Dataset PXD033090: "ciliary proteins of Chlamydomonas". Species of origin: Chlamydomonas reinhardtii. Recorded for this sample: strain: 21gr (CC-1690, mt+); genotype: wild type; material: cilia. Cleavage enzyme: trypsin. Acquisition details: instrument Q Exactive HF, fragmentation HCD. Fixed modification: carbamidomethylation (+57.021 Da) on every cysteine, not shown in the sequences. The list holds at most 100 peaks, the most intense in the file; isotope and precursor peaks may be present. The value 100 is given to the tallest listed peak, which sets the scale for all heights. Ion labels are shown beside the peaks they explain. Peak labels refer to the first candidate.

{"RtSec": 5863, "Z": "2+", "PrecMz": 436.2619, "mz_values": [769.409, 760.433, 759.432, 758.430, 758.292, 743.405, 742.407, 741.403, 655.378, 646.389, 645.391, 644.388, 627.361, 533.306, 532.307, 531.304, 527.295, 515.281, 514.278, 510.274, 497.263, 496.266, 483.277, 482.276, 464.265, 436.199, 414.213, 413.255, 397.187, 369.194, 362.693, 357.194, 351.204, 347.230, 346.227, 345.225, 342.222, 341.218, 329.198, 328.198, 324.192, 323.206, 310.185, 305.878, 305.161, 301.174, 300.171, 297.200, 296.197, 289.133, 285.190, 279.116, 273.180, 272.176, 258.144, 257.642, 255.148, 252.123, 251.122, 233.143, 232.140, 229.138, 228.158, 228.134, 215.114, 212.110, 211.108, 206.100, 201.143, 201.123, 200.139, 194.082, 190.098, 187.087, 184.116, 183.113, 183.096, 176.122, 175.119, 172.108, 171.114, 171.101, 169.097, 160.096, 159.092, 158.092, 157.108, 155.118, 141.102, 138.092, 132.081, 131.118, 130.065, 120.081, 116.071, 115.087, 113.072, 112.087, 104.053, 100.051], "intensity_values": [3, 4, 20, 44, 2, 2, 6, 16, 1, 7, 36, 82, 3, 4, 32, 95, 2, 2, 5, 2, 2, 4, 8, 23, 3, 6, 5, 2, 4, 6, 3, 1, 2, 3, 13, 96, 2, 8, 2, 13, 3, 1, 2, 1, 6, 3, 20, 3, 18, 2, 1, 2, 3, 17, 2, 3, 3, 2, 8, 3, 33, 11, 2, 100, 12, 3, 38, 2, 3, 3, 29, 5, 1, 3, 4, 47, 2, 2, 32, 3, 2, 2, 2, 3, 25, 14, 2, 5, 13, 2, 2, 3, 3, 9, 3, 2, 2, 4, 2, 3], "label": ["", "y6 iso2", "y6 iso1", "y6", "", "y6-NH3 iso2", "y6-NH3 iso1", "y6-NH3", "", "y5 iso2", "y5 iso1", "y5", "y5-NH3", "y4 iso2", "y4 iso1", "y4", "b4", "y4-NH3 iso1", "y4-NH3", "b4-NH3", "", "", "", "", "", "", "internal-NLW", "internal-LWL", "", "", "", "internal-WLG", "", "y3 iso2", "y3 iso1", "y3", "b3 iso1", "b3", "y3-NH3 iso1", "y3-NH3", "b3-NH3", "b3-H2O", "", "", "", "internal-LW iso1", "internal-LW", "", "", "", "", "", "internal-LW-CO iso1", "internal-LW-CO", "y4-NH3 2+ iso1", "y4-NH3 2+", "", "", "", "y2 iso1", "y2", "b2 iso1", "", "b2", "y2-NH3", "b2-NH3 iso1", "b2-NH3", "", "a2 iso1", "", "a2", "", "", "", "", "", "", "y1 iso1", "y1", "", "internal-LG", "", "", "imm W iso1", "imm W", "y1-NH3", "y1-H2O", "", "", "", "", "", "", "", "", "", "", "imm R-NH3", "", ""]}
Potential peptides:
- LNLWLGR (very strong)
PTMs: none
Error: +1.9 ppm
Intensity explained: 79%
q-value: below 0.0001
Observed mass: 870.509 Da
Residues the ladder does not order: none